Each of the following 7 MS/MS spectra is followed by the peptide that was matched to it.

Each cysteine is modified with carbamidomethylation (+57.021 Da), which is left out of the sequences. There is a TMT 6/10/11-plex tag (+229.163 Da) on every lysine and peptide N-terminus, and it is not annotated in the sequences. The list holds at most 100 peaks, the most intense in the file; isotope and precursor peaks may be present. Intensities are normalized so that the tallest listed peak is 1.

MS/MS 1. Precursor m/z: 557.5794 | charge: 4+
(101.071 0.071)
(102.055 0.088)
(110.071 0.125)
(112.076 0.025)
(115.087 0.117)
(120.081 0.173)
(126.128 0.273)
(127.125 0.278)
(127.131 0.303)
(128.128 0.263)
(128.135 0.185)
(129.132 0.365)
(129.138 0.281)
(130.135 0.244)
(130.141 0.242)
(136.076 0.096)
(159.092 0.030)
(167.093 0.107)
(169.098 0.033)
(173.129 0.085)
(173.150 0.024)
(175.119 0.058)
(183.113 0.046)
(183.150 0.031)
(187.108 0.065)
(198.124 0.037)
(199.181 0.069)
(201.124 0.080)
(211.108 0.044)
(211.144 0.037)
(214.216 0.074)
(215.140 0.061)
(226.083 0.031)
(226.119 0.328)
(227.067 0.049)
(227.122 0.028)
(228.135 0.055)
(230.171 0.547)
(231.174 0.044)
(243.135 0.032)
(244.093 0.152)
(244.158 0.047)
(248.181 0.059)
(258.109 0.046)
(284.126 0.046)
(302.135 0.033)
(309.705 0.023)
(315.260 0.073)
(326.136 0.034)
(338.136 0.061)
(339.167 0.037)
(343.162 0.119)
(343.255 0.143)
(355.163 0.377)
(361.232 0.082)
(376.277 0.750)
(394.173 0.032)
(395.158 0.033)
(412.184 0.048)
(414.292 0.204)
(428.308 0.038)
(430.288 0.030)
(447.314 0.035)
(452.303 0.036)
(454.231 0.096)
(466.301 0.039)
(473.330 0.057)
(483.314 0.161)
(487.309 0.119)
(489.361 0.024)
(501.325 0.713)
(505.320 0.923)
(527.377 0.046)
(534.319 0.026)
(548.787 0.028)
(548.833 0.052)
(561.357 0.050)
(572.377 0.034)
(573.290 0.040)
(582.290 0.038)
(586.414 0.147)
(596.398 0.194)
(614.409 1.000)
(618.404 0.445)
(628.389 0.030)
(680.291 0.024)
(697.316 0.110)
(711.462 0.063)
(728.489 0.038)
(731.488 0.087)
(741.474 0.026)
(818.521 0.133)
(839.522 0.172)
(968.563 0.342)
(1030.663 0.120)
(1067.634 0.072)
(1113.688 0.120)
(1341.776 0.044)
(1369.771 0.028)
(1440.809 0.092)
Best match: IASLPQEVQDVSLLEK
ID confidence: 99%
Other possibilities: nothing close
Formula: C94[13C]8H173N21[15N]2O31
Residues the ladder does not order: Q9-V11
Assignments:
ion	m/z
y1	376.277
y2	505.320
y3	618.404
y3^2+	309.705
y4	731.488
y5	818.521
b1	343.255
b2	414.292
b3	501.325
b4	614.409
b5	711.462
b6	839.522
b7	968.563
b8	1067.634
y2-H2O	487.309
y2-H2O^2+	244.158
b3-H2O	483.314
b4-H2O	596.398
a1	315.260
a3	473.330
a4	586.414
int(VS-H2O)	169.098
int(SL-CO)	173.129
int(SL-H2O)	183.113
int(LP-CO)	183.150
int(VS)	187.108
int(PQ-CO)	198.124
int(SL)	201.124
int(LP)	211.144
int(LE-CO)	215.140
int(PQ)	226.119
int(VQ)	228.135
int(LE)	243.135
int(QD)	244.093
int(QE)	258.109
int(DVS-H2O)	284.126
int(DVS)	302.135
int(VQD)	343.162
int(PQE)	355.163
int(PQEV)	454.231
int(PQEVQ)	582.290
int(PQEVQD)	697.316
imm(Q)	101.071
imm(E)	102.055
tag ion	230.171
tag reporter	126.128
tag reporter	127.125
tag reporter	127.131
tag reporter	128.128
tag reporter	128.135
tag reporter	129.132
tag reporter	129.138
tag reporter	130.135
tag reporter	130.141
int(PQ) M+1	227.122
tag ion M+1	231.174

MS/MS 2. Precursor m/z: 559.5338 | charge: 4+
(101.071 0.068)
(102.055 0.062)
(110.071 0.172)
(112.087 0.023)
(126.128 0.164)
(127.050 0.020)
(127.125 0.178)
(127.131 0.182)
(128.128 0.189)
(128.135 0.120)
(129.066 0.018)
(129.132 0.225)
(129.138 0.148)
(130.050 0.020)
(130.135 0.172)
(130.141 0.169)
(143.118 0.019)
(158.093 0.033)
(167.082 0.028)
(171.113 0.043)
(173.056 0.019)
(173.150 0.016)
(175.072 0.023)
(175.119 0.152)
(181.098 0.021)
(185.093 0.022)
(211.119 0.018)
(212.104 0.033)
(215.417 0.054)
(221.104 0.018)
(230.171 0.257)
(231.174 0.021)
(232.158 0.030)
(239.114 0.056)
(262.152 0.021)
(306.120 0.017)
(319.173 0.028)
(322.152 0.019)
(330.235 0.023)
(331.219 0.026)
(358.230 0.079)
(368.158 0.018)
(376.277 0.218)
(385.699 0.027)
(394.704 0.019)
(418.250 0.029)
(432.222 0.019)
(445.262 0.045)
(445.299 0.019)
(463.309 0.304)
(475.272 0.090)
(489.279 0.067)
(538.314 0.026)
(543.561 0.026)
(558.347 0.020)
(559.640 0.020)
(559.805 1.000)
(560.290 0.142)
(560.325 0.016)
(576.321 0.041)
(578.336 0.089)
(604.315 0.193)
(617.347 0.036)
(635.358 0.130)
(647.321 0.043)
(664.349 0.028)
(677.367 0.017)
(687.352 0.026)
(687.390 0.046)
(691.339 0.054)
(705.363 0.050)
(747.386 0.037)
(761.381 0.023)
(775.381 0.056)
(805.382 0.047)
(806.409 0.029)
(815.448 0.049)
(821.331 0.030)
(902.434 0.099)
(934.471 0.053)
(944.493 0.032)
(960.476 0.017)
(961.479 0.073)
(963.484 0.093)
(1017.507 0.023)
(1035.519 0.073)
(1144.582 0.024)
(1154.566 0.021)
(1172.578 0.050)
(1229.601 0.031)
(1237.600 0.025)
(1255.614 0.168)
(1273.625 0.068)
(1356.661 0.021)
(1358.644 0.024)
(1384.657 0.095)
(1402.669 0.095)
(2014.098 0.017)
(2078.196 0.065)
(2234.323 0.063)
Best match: TSGETTQTHTEPTGDSK
ID confidence: 99%
Other possibilities: nothing close
Formula: C86[13C]8H153N23[15N]2O37
Residues the ladder does not order: P12-T13
Assignments:
ion	m/z
y1	376.277
y2	463.309
y2^2+	232.158
y3	578.336
y4	635.358
b1	331.219
b2	418.250
b3	475.272
b4	604.315
b5	705.363
b6	806.409
b7	934.471
b8	1035.519
b9	1172.578
b10	1273.625
b11	1402.669
y2-H2O	445.299
y3-H2O	560.325
y4-H2O	617.347
y6-H2O	815.448
y7-H2O	944.493
b5-H2O	687.352
b8-H2O	1017.507
b9-H2O	1154.566
b10-H2O	1255.614
b11-H2O	1384.657
a4	576.321
a5	677.367
a9	1144.582
int(GD)	173.056
int(TH-CO)	211.119
int(TH-H2O)	221.104
int(TH)	239.114
int(HTE)	368.158
imm(Q)	101.071
imm(E)	102.055
imm(H)	110.071
tag ion	230.171
tag reporter	126.128
tag reporter	127.125
tag reporter	127.131
tag reporter	128.128
tag reporter	128.135
tag reporter	129.132
tag reporter	129.138
tag reporter	130.135
tag reporter	130.141
tag ion M+1	231.174

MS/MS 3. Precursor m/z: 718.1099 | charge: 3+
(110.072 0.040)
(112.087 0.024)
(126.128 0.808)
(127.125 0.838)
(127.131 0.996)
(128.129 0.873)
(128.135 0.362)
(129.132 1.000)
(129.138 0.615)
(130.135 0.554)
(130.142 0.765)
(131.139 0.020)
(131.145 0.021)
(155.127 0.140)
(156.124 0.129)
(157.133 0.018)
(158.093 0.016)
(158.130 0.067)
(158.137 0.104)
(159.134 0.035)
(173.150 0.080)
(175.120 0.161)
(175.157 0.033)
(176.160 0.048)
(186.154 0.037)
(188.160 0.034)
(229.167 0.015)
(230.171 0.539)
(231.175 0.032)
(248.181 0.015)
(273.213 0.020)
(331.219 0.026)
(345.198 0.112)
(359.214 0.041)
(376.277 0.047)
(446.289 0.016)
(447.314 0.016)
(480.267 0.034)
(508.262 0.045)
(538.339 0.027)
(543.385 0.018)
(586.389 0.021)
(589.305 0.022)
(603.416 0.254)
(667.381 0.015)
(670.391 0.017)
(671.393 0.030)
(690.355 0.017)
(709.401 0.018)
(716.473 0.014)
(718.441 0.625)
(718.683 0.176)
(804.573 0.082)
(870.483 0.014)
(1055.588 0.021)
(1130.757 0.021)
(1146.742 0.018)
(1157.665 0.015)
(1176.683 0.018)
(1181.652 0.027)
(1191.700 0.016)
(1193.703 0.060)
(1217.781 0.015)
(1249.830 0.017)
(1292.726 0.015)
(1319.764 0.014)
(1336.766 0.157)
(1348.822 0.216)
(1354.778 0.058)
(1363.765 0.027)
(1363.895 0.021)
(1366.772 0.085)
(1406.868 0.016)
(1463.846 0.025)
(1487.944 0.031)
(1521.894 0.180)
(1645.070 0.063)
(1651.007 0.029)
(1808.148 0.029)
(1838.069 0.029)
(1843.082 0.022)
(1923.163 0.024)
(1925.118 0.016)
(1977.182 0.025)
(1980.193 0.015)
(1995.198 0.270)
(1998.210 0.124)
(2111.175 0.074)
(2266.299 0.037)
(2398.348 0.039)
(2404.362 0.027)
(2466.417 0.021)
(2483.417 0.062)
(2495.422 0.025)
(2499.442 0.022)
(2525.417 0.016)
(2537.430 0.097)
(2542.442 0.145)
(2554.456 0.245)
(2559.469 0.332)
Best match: DYPLASKDAKK
ID confidence: 90%
Other possibilities: nothing close
Formula: C87[13C]16H170N18[15N]4O26
Residues the ladder does not order: P3-A5, S6-D8, A9-K10
Assignments:
ion	m/z
y1	376.277
y3	804.573
y6	1363.895
y9	1645.070
b1	345.198
b2	508.262
a2	480.267
tag ion	230.171
tag reporter	126.128
tag reporter	127.125
tag reporter	127.131
tag reporter	128.129
tag reporter	128.135
tag reporter	129.132
tag reporter	129.138
tag reporter	130.135
tag reporter	130.142
tag reporter	131.139
tag reporter	131.145
tag ion M+1	231.175

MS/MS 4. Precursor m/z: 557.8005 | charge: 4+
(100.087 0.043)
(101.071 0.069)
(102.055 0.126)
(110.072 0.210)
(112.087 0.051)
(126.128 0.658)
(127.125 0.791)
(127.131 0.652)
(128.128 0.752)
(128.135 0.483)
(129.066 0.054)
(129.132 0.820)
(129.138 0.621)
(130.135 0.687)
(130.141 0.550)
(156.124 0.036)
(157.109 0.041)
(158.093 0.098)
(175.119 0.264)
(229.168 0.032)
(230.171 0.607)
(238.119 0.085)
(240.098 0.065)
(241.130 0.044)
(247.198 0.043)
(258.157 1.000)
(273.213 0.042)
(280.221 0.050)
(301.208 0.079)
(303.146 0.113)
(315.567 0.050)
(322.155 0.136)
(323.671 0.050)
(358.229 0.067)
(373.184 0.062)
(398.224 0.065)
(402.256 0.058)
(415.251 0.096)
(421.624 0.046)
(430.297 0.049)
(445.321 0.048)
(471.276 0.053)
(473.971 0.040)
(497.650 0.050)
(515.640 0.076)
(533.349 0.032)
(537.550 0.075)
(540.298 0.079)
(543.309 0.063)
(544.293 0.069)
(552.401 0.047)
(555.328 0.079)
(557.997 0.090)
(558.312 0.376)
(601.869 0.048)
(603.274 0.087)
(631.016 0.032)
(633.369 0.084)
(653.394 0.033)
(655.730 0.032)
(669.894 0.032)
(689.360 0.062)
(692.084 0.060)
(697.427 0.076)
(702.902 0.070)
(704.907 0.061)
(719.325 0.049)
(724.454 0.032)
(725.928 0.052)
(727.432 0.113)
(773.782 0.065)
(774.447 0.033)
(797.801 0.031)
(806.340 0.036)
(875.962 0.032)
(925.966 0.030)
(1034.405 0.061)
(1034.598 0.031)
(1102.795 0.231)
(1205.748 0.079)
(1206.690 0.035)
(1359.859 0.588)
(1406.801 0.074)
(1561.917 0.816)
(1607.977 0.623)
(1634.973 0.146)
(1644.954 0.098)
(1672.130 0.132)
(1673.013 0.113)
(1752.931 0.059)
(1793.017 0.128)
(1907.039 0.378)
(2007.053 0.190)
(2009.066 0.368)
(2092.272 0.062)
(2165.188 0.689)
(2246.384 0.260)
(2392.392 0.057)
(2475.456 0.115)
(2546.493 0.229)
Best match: KKSVGGDSDTEDM[+15.9949]R
ID confidence: 90%
Other possibilities: nothing close
Formula: C83[13C]12H161N22[15N]3O33S
Residues the ladder does not order: K1-K2, S3-D7, S8-D9, T10-D12
Assignments:
ion	m/z
y1	175.119
y2	322.155
b2^3+	315.567
b7	1359.859
b9	1561.917
b12	1907.039
y1-H2O	157.109
y1-NH3	158.093
y2-CH4SO	258.157
y3-CH4SO	373.184
y5-CH4SO	603.274
y10-CH4SO	1034.405
b10-H2O	1644.954
imm(E)	102.055
imm(R-NH3)	112.087
tag ion	230.171
tag reporter	126.128
tag reporter	127.125
tag reporter	127.131
tag reporter	128.128
tag reporter	128.135
tag reporter	129.132
tag reporter	129.138
tag reporter	130.135
tag reporter	130.141

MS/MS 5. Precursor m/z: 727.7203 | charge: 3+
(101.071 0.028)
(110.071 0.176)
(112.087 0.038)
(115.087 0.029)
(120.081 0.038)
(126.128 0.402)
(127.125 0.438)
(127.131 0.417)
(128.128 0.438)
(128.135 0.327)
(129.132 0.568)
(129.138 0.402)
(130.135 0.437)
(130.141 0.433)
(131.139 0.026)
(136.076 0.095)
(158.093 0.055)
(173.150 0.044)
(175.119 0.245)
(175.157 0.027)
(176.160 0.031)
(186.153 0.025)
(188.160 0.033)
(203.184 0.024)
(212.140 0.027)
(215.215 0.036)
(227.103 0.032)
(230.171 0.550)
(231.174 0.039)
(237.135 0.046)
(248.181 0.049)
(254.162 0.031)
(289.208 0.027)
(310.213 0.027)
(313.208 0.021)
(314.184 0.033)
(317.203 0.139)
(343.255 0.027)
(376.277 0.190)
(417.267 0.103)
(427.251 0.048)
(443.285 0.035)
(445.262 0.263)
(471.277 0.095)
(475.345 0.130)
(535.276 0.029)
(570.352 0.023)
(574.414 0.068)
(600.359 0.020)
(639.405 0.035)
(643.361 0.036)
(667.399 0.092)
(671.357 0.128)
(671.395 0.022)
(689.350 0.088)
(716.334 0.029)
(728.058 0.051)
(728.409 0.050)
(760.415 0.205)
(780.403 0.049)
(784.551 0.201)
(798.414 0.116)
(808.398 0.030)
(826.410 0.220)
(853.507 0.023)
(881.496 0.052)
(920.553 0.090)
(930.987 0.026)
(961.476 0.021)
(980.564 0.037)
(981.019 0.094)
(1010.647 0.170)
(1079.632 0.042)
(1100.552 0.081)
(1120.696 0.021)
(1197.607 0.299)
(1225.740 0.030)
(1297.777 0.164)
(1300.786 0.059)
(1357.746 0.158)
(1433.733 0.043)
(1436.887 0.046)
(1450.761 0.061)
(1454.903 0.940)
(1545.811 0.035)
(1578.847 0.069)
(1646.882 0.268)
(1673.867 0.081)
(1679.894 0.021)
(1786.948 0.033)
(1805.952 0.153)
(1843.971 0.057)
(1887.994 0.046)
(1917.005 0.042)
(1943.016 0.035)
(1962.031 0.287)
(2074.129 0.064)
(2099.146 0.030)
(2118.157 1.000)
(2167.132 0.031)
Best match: M[+15.9949]GTPVPRPPQDMGQIGVR
ID confidence: 90%
Other possibilities: nothing close
Formula: C90[13C]4H158N27[15N]O27S2
Residues the ladder does not order: M1-T3, P4-V5, P6-R7, P9-D11, M12-V17
Assignments:
ion	m/z
y1	175.119
y7	760.415
y10	1100.552
y11	1197.607
y13	1450.761
y15	1646.882
b3	535.276
y1-NH3	158.093
y3-NH3	314.184
y13-NH3	1433.733
y17-H2O	1786.948
b3-CH4SO	471.277
b5-CH4SO	667.399
b7-CH4SO	920.553
b11-CH4SO	1357.746
b13-CH4SO	1545.811
b14-CH4SO	1673.867
b16-CH4SO	1843.971
imm(Q)	101.071
imm(R-NH3)	112.087
tag ion	230.171
tag reporter	126.128
tag reporter	127.125
tag reporter	127.131
tag reporter	128.128
tag reporter	128.135
tag reporter	129.132
tag reporter	129.138
tag reporter	130.135
tag reporter	130.141
tag reporter	131.139
tag ion M+1	231.174

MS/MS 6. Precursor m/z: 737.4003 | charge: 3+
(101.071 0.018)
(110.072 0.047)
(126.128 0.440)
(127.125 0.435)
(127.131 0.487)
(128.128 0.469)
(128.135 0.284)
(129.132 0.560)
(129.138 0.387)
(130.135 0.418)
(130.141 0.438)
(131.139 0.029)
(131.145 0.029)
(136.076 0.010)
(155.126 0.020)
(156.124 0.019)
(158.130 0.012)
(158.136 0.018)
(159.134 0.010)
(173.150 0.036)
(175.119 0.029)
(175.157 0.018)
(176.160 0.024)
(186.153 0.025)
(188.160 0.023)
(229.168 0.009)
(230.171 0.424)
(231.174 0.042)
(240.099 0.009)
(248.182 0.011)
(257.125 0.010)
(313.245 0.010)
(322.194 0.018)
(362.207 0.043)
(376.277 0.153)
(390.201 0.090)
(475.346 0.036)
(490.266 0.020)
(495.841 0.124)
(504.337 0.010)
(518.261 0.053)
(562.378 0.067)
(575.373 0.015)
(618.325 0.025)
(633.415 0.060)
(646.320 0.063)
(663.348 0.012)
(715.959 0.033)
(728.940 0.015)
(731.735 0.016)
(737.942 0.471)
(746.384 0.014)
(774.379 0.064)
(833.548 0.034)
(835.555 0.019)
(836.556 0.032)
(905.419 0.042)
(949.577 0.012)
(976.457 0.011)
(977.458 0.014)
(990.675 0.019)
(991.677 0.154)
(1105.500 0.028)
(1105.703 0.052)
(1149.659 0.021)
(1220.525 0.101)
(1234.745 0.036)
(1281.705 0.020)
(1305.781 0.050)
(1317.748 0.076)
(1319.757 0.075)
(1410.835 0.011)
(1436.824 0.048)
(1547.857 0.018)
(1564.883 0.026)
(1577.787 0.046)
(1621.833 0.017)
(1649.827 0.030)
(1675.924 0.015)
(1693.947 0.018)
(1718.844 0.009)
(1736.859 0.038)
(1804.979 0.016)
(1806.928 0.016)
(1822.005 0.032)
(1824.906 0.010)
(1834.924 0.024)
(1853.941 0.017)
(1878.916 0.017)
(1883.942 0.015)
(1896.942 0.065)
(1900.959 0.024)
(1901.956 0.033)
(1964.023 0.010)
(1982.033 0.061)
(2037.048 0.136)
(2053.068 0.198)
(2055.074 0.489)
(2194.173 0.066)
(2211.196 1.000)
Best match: CQQQMAEDKASVK
ID confidence: 99%
Other possibilities: nothing close
Formula: C84[13C]12H163N22[15N]3O29S2
Residues the ladder does not order: none
Assignments:
ion	m/z
y1	376.277
y2	475.346
y3	562.378
y4	633.415
y5	990.675
y5^2+	495.841
y6	1105.703
y7	1234.745
y8	1305.781
y9	1436.824
y10	1564.883
b1	390.201
b2	518.261
b3	646.320
b4	774.379
b5	905.419
b6	976.457
b7	1105.500
b8	1220.525
b9	1577.787
b12	1834.924
y10-NH3	1547.857
y11-NH3	1675.924
b11-NH3	1718.844
a1	362.207
a2	490.266
a3	618.325
a4	746.384
a12	1806.928
imm(Q)	101.071
tag ion	230.171
tag reporter	126.128
tag reporter	127.125
tag reporter	127.131
tag reporter	128.128
tag reporter	128.135
tag reporter	129.132
tag reporter	129.138
tag reporter	130.135
tag reporter	130.141
tag reporter	131.139
tag reporter	131.145
tag ion M+1	231.174
b6 M+1	977.458

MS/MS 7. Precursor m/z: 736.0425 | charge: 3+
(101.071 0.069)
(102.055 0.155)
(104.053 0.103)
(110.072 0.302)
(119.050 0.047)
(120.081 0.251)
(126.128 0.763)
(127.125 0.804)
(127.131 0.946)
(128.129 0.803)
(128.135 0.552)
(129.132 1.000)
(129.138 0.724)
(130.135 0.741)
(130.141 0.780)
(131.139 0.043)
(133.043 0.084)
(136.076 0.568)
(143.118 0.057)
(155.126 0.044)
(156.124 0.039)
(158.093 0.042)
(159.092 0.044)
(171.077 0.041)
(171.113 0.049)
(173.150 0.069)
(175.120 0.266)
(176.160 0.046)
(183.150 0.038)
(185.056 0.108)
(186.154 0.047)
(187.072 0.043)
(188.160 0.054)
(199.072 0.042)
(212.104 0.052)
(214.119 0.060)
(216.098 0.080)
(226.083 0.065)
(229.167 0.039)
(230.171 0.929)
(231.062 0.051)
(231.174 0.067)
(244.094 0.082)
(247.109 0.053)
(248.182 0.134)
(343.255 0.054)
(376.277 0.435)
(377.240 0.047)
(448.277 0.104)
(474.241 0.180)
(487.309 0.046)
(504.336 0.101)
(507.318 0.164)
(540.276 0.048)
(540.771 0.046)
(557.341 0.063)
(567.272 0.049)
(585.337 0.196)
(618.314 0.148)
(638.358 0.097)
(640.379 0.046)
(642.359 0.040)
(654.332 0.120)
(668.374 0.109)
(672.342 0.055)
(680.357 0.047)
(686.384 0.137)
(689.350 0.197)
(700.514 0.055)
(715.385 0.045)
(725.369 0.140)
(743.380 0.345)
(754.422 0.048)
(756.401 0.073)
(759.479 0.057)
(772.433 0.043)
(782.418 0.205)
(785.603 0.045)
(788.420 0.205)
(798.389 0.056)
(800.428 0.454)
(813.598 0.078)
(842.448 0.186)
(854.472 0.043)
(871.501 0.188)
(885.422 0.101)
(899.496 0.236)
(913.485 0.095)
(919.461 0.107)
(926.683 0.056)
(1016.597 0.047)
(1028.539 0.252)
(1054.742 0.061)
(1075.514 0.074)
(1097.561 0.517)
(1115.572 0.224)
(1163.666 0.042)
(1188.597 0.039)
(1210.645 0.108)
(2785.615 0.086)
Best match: CIDAVMVLGNSHLFMNR
ID confidence: 99%
Other possibilities: nothing close
Formula: C92[13C]4H157N26[15N]O26S3
Residues the ladder does not order: C1-D3, G9-H12, F14-N16
Assignments:
ion	m/z
y1	175.120
y4	567.272
y5	680.357
y9	1075.514
y10	1188.597
b3	618.314
b4	689.350
b5	788.420
b6	919.461
y1-NH3	158.093
imm(M)	104.053
imm(H)	110.072
imm(F)	120.081
imm(C(cam))	133.043
tag ion	230.171
tag reporter	126.128
tag reporter	127.125
tag reporter	127.131
tag reporter	128.129
tag reporter	128.135
tag reporter	129.132
tag reporter	129.138
tag reporter	130.135
tag reporter	130.141
tag reporter	131.139
tag ion M+1	231.174

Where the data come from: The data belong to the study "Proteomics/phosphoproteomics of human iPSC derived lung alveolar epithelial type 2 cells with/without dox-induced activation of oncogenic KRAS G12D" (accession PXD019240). Origin (species): Homo sapiens. Digestion: trypsin. Instrument: Q Exactive HF-X. Fragments with a clear isotope pattern were recalculated as singly charged ions.